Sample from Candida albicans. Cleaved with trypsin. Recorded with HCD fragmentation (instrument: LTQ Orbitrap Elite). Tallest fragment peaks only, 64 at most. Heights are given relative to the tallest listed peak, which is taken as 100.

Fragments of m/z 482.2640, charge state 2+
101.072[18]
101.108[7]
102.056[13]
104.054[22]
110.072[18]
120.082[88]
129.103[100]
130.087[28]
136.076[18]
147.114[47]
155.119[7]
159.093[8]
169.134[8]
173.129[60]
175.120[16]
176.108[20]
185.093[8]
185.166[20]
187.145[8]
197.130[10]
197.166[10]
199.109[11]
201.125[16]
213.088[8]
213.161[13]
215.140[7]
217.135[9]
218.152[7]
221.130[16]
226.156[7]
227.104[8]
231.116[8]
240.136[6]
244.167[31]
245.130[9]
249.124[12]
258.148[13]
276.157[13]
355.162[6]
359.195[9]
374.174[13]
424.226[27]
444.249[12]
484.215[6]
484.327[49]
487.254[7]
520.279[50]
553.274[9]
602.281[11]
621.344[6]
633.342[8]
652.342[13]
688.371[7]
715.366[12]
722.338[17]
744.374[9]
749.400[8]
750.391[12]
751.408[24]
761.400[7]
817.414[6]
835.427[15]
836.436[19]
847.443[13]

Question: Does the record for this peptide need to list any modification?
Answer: Negative.

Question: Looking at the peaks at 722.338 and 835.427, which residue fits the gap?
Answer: A gap of 113.089 fits leucine or isoleucine (L/I), residue mass 113.084.

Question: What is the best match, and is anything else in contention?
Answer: KLSDPFEK
Chance of being right: 0.99

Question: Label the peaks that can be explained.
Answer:
mz,ion
129.10,y1-H2O
120.08,immonium F
520.28,y4
147.11,y1
130.09,y1-NH3
722.34,y6
835.43,y7
276.16,y2
374.17,int(PFE)
102.06,immonium E
258.15,y2-H2O
444.25,b4
101.11,a1
688.37,b6
817.41,b7

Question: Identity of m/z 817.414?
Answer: The peak at m/z 817.414 comes from b7, that is, the first 7 residues (KLSDPFE), charge 1+.

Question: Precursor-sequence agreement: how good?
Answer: Referenced to the computed m/z of 482.2609, the error is +6.4 ppm.

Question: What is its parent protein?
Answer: Small ribosomal subunit protein bS18m (CAALFM_C104370CA, Q59KY7), residues 124 to 131.

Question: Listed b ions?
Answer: b4, b6 and b7.